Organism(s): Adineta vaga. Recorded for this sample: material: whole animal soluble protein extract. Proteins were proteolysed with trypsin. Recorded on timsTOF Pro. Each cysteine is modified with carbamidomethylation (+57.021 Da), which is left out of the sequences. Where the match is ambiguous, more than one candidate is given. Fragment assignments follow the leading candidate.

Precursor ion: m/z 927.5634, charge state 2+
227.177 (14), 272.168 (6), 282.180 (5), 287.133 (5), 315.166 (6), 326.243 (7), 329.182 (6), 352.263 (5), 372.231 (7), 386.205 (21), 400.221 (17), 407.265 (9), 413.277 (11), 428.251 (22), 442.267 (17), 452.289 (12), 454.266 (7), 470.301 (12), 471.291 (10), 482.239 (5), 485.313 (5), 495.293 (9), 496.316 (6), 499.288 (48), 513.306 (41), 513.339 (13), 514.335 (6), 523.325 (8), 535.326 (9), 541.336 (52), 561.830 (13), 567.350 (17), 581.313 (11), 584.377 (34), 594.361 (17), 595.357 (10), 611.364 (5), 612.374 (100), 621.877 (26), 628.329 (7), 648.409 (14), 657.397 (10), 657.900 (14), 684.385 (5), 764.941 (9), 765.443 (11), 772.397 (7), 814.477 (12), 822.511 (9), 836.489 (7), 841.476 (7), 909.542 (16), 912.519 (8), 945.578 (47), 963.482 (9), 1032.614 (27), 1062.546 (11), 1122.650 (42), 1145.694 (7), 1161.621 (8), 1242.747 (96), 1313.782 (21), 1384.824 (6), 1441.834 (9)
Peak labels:
612.374	b7
1242.747	y11
541.336	b6
945.578	y8
584.377	a7
1032.614	y9
621.877	y11^2+
1313.782	y12
594.361	b7-H2O
909.542	b10
227.177	b2
648.409	y5
657.900	y12^2+ iso1
513.339	a6
470.301	b5
452.289	b5-H2O
814.477	y16^2+
765.443	y15^2+ iso1
413.277	b4
657.397	y12^2+
535.326	y4
822.511	b9
1441.834	y14
407.265	y3
764.941	y15^2+
523.325	b6-H2O
326.243	b3
1145.694	y10
315.166	int. VSGA
1384.824	y13
287.133	int. SGAA
282.180	int. APL
Match: LIVSGAAPLSP[Oxidation]AILQFLK (confidence 0.70)